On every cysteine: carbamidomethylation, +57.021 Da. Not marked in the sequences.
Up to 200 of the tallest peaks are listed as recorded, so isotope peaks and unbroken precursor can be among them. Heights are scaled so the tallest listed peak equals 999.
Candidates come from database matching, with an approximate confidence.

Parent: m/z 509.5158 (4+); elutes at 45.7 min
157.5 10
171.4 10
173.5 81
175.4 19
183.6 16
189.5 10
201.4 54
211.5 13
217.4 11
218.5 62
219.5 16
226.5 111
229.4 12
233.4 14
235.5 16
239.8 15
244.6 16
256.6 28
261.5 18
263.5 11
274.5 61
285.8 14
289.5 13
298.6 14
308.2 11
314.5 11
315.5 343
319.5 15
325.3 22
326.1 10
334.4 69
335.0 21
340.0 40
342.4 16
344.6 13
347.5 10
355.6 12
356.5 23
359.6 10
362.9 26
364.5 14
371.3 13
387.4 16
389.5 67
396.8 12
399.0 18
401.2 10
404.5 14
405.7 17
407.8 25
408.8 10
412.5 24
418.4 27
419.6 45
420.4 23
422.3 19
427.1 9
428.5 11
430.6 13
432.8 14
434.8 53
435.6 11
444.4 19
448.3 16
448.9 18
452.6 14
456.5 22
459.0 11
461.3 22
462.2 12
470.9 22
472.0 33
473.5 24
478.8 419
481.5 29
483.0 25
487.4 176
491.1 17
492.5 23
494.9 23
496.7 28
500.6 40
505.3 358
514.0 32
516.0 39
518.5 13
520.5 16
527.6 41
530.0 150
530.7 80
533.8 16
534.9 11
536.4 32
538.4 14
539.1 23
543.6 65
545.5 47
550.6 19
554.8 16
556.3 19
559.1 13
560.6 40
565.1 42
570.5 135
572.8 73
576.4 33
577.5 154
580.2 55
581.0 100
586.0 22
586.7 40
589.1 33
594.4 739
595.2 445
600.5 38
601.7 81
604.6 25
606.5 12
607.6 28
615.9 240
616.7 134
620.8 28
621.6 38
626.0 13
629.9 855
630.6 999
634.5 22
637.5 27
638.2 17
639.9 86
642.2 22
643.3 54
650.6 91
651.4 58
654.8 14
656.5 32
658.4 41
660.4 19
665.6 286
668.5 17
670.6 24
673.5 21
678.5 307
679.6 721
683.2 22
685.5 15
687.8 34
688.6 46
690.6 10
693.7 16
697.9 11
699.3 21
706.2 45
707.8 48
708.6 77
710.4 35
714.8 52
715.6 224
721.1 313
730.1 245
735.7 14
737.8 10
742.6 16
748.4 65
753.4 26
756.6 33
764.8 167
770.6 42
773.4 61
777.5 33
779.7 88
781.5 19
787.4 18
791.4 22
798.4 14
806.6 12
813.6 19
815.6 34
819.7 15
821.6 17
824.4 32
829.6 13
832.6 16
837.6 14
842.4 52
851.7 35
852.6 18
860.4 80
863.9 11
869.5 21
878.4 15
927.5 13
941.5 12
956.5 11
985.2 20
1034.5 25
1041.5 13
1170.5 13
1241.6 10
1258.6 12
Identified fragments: [(315.5, "y3"), (478.8, "y4"), (487.4, "b13+++ or a4"), (505.3, "prec-H2O++++"), (530.0, "b9++"), (577.5, "y5"), (594.4, "b10++"), (629.9, "b11++"), (678.5, "y6"), (679.6, "b12++"), (721.1, "b13-H2O++"), (730.1, "b13++"), (777.5, "y7"), (779.7, "b14++")]
ID: ARMRPPEGYEAVTVYPKA
P(correct): 99%
Mods: none | Elemental formula: C91H143N25O26S | Calculated mass: 2034.0357 Da | Intensity explained: 40% | Bond coverage: 7 of 17 | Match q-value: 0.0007 | Protein's organism: Pogona vitticeps | Order taken from the database: A1-Y9, P16-A18

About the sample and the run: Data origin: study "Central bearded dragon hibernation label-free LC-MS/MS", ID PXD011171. Sample origin: Pogona vitticeps. The digest was prepared with trypsin. The spectra were recorded on Orbitrap Fusion Lumos. Expect fragment mass errors of up to 0.5 m/z.